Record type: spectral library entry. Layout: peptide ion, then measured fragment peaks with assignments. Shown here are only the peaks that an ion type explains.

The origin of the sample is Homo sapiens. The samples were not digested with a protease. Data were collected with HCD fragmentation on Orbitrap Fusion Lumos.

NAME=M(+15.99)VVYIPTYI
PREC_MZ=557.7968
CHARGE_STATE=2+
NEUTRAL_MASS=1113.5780
M/Z       rel. int. label
-----------------------------
136.076   100       Y immonium
622.327   46        b5
509.242   40        b4
295.165   36        y2
445.244   29        b4-CH4SO
132.102   24        y1
346.179   20        b3
374.208   16        int(YIP)
594.332   13        a5
802.415   8         b7-H2O
219.115   8         a2
481.250   7         a4
719.374   6         b6
183.113   6         b2-CH4SO
Estimated probability: 0.99